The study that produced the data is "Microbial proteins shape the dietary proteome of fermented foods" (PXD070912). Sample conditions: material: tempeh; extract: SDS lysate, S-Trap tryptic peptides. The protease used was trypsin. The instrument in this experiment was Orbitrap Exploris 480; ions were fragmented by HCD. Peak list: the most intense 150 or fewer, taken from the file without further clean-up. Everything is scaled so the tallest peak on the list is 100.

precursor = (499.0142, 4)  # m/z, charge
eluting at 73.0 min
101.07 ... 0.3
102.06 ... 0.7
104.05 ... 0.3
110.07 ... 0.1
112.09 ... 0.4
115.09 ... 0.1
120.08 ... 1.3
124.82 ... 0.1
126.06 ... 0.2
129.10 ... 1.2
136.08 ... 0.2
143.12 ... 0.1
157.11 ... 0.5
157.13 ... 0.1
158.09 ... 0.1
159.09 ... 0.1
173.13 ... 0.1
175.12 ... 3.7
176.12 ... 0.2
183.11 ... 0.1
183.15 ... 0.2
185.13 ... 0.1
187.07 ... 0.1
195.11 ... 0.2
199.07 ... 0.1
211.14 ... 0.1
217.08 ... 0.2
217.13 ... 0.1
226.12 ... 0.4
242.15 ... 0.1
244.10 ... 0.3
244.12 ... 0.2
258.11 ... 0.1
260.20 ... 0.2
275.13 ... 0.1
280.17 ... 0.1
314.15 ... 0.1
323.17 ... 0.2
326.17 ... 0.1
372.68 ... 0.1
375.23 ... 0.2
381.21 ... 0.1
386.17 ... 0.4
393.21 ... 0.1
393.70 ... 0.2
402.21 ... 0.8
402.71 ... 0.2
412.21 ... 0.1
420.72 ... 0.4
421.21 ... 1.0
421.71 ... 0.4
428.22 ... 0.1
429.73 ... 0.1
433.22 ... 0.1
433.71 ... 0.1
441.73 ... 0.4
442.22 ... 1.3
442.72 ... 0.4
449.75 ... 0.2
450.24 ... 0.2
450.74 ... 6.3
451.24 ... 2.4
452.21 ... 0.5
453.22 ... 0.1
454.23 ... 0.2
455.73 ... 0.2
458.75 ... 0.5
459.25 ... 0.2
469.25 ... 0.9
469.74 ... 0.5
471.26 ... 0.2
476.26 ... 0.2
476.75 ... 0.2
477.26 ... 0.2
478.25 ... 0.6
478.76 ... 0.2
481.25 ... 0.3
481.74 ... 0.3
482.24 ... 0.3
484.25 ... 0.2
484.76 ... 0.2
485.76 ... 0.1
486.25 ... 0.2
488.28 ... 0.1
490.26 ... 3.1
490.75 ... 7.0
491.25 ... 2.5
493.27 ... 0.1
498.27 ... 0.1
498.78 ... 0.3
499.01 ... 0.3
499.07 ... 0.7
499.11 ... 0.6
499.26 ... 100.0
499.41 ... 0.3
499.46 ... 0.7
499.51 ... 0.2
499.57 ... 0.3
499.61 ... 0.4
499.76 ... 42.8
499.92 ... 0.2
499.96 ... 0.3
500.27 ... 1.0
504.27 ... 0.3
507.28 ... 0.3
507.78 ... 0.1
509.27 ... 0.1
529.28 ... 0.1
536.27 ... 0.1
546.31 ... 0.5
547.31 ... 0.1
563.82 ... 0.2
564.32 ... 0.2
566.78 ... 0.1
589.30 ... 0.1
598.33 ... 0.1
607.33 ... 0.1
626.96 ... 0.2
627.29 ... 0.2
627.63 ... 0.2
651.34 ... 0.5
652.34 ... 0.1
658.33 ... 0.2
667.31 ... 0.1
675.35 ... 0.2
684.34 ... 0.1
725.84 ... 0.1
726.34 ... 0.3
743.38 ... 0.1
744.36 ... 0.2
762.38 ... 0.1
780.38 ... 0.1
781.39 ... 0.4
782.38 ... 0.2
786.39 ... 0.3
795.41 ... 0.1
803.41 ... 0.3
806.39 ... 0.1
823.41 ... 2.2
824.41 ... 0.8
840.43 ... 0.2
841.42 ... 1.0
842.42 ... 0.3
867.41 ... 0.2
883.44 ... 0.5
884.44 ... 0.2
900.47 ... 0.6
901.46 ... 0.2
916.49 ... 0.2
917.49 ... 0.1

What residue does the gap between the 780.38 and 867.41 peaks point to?
The step is 87.03; serine (S) has residue mass 87.03 and matches it.

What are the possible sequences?
1. KGLKEQMTPLSEFEDKL (0.99)

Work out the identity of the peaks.
101.07 = immonium Q; 102.06 = immonium E; 104.05 = immonium M; 120.08 = immonium F; 244.12 = y_4-NH3^2; 260.20 = y_2; 326.17 = y_5^2; 375.23 = y_3; 449.75 = b_8-H2O^2; 450.24 = b_8-NH3^2; 458.75 = b_8^2; 459.25 = b_8^2+i; 482.24 = y_8-NH3^2; 486.25 = y_4-H2O; 490.75 = y_8^2; 491.25 = y_8^2+i; 499.01 = prec^4; 504.27 = y_4; 507.28 = b_9^2; 507.78 = b_9^2+i; 563.82 = b_10^2; 564.32 = b_10^2+i; 598.33 = b_11-H2O^2; 607.33 = b_11^2; 651.34 = y_5; 652.34 = y_5+i; 762.38 = y_6-H2O; 780.38 = y_6; 867.41 = y_7; 916.49 = b_8; 917.49 = b_8+i

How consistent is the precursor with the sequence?
The m/z should be 499.0132 in theory, so the error is +2.0 ppm.

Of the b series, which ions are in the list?
b8, b9, b10 and b11.

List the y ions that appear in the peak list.
y2, y3, y4, y5, y6, y7 and y8.

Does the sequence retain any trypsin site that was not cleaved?
Missed cleavage count: 3; located after K1, K4 and K16.